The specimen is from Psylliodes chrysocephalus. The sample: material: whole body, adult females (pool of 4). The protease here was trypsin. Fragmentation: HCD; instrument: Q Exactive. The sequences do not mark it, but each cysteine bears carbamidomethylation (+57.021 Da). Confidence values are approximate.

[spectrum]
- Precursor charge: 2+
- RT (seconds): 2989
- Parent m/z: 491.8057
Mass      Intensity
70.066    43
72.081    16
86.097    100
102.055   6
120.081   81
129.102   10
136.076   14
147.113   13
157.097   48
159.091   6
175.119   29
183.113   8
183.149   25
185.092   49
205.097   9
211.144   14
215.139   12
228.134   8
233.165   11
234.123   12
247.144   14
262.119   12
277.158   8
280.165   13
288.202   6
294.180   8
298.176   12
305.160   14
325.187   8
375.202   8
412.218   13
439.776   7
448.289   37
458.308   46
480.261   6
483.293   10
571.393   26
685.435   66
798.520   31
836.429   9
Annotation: 175.119 -> y1+; 288.202 -> y2+; 458.308 -> y4+; 571.393 -> y5+; 685.435 -> y6+; 798.520 -> y7+; 448.289 -> y8++; 185.092 -> b2+; 298.176 -> b3+; 412.218 -> b4+; 439.776 -> y8-NH3++; 280.165 -> b3-H2O+; 157.097 -> a2+; 483.293 -> precursor-NH3++; 183.149 -> int(PL-CO); 211.144 -> int(PL); 228.134 -> int(LN); 325.187 -> int(PLN); 70.066 -> Imm-P; 86.097 -> Imm-L/I
Peptide call: SPLNLGLLR
ID confidence: 99%
Cleavages seen: 7 of 8 | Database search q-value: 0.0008 | From protein: Uncharacterized protein (PSYICH_LOCUS1829, A0A9P0CFR6) | Location: 245-253 | Measured neutral mass: 981.597 Da | Cleavage: one end was not made by the enzyme | Residues whose order the peaks leave open: G6-L7